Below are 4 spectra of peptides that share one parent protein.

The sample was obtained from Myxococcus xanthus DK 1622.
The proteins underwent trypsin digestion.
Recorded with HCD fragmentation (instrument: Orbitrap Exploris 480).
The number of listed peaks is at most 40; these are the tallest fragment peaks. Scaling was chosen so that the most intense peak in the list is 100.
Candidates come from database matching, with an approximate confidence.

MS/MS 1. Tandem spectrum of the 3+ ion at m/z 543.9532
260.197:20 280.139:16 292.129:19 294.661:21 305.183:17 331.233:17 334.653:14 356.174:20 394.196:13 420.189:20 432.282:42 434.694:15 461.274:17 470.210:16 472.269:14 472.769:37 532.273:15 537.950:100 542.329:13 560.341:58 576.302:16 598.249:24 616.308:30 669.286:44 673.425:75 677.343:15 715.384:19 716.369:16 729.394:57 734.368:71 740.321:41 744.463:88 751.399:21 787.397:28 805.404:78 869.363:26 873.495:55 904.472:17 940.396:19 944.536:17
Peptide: QGGEKDAAEALQTALK
Conf.: 99%
Peak labels: 260.197 is y2, 331.233 is y3, 334.653 is b7-H2O++, 432.282 is y4, 434.694 is b9-H2O++, 470.210 is b10-H2O++, 472.769 is y9++, 537.950 is p-H2O+++, 542.329 is y5-H2O, 560.341 is y5, 598.249 is b6-NH3, 669.286 is b7-NH3, 673.425 is y6, 740.321 is b8-NH3, 744.463 is y7, 751.399 is y15++, 869.363 is b9-NH3, 940.396 is b10-NH3, 944.536 is y9

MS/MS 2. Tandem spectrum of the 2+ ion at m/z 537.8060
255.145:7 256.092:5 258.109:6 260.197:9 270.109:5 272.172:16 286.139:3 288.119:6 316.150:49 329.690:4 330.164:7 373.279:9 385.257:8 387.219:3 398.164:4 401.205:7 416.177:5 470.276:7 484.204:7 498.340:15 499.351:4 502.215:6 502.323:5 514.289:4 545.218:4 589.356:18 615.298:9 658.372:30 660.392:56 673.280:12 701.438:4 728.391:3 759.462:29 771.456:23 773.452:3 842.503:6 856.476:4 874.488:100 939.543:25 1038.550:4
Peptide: SLDVASELLK
Conf.: 99%
Peak labels: 260.197 is y2, 270.109 is int ASE-H2O, 286.139 is int DVA, 288.119 is int ASE, 316.150 is b3, 330.164 is int SEL, 373.279 is y3, 401.205 is int ASEL, 502.323 is y4, 589.356 is y5, 660.392 is y6, 759.462 is y7, 856.476 is y8-H2O, 874.488 is y8
Probably co-isolated: AADSAEQPALC[Carbamidomethyl]LIPR [z=3] - 258.109 is b3, 272.172 is y2, 385.257 is y3, 416.177 is b5, 498.340 is y4, 545.218 is b6, 658.372 is y5, 673.280 is b7, 771.456 is y6, 939.543 is y8

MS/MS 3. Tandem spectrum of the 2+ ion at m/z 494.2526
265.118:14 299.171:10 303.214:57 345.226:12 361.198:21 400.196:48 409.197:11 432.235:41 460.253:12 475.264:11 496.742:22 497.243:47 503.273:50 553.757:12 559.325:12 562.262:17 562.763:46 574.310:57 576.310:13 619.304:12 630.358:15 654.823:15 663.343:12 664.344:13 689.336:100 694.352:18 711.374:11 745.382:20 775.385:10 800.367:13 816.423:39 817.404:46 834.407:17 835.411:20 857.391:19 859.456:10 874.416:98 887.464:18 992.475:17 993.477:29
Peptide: LGQDAAAWR
Conf.: 99%
Peak labels: 299.171 is b3, 361.198 is y2, 400.196 is y7-H2O++, 409.197 is y7++, 432.235 is y3, 503.273 is y4, 574.310 is y5, 689.336 is y6, 800.367 is y7-NH3, 857.391 is y8-NH3, 874.416 is y8
Probably co-isolated: GIALMGTGNSTGDKR [z=3] - 303.214 is y2, 475.264 is y4, 576.310 is y5, 663.343 is y6, 834.407 is y8, 992.475 is y10

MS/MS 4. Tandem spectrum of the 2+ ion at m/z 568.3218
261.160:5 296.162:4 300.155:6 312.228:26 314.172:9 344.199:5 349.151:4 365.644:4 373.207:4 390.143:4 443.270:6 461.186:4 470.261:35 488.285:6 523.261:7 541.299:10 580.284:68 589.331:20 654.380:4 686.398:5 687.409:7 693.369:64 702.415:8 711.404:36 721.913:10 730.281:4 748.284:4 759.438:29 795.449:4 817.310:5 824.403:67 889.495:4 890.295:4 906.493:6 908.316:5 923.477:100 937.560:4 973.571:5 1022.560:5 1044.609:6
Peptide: LVVMLGNAYR
Conf.: 90%
Peak labels: 312.228 is b3, 344.199 is int VML, 349.151 is int NAY, 443.270 is b4, 523.261 is y4, 580.284 is y5, 693.369 is y6, 824.403 is y7, 923.477 is y8
Probably co-isolated: GGDFGLTEALR [z=2] - 488.285 is y4, 589.331 is y5, 702.415 is y6, 759.438 is y7

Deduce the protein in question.
Tetratricopeptide repeat protein (MXAN_5319, Q1D1K3).

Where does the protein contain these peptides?
SLDVASELLK (336-345), LGQDAAAWR (497-505), QGGEKDAAEALQTALK (667-682), LVVMLGNAYR (690-699).

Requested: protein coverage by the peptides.
Of the 841 residues in the protein, the peptides cover 45, or 5%.